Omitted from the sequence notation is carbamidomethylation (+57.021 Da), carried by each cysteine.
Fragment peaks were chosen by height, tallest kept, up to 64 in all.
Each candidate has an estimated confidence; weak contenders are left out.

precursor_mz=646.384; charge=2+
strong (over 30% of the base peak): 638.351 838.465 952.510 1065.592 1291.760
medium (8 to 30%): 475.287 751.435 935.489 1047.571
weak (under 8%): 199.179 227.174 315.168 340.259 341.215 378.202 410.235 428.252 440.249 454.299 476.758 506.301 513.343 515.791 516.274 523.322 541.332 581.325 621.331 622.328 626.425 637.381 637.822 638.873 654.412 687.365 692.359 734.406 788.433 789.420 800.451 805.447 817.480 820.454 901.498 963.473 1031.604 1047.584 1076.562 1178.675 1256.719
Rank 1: LIINSLYK[hydroxyisobutyryl]NK
ID confidence: fairly confident
Alternatives: none in contention
Calculated mass: 1290.7547 Da | Explained intensity: 91% | Bond coverage: 8 of 9 | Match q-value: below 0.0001 | Taxon: Mus musculus | Residues the ladder does not order: N9-K10
Labelled peaks: 475.287 -> y3 | 638.351 -> y4 | 751.435 -> y5 | 838.465 -> y6 | 952.510 -> y7 | 476.758 -> y7^2 | 1065.592 -> y8 | 1178.675 -> y9 | 227.174 -> b2 | 340.259 -> b3 | 454.299 -> b4 | 541.332 -> b5 | 654.412 -> b6 | 817.480 -> b7 | 1031.604 -> b8 | 621.331 -> y4-17 | 734.406 -> y5-17 | 820.454 -> y6-18 | 935.489 -> y7-17 | 1047.584 -> y8-18 | 581.325 -> y9-17^2 | 523.322 -> b5-18 | 800.451 -> b7-17 | 199.179 -> a2 | 626.425 -> a6 | 637.381 -> parent-18^2 | 1291.760 -> parent | 315.168 -> int(INS) | 341.215 -> int(IIN) | 378.202 -> int(YK[hydroxyisobutyryl]) | 428.252 -> int(IINS)

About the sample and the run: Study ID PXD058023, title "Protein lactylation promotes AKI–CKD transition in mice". The specimen is from Mus musculus. Experimental condition: material: kidney. Peptides were generated by digestion with trypsin. The instrument in this experiment was timsTOF Pro. Fragment m/z values are singly charged equivalents where a charge could be assigned, and as recorded otherwise.